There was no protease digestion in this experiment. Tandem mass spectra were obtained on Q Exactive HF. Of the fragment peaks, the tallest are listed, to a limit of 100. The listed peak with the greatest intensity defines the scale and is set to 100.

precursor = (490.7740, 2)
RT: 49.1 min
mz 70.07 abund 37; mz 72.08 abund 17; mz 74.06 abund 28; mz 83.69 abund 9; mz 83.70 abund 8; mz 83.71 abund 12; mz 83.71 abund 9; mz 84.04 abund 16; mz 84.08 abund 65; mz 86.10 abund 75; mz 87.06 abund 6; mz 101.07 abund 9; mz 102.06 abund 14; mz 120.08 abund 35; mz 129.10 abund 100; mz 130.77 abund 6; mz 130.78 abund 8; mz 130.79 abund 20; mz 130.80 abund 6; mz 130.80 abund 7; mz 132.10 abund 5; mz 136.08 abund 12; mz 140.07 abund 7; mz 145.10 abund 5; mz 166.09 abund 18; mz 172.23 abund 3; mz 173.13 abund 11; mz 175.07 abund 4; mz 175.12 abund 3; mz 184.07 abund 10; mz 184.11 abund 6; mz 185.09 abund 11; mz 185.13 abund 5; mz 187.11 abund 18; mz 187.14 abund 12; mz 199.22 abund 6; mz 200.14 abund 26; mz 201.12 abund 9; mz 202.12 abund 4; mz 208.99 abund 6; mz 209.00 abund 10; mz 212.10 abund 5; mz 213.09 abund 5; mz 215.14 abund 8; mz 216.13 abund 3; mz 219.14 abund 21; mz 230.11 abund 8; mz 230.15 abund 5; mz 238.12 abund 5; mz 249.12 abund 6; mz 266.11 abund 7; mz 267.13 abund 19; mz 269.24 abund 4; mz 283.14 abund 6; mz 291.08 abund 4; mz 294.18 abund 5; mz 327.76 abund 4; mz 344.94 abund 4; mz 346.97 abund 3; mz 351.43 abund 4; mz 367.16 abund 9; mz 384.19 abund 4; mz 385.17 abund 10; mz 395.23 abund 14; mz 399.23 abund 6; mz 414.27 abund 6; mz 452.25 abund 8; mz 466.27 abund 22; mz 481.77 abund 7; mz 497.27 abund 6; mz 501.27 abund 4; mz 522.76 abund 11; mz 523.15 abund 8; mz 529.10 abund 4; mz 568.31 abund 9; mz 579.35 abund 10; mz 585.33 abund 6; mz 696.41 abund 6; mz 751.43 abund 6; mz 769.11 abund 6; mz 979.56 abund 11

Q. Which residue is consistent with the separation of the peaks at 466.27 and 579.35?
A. With a residue mass of 113.08, leucine or isoleucine (L/I) matches the gap of 113.08.

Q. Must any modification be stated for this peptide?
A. No reportable modification.

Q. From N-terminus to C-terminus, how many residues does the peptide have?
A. Length: 9 residues.

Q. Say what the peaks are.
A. 166.09 (y1+), 267.13 (y2+), 395.23 (y3+), 466.27 (y4+), 579.35 (y5+), 751.43 (y7+), 230.11 (b2+), 249.12 (y2-H2O+), 212.10 (b2-H2O+), 213.09 (b2-NH3+), 283.14 (b3-H2O+), 384.19 (b4-H2O+), 385.17 (b4-NH3+), 497.27 (b5-H2O+), 568.31 (b6-H2O+), 696.41 (b7-H2O+), 399.23 (b8-H2O++), 101.07 (a1+), 202.12 (a2+), 481.77 (precursor-H2O++), 414.27 (TIAK internal), 74.06 (Imm-T), 84.04 (Imm-Q-NH3), 84.08 (Imm-K-NH3), 86.10 (Imm-L/I), 120.08 (Imm-F)

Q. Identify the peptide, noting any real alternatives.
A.
- QTATIAKTF (99%)

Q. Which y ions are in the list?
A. y1, y2, y3, y4, y5 and y7.

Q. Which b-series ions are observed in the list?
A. b2.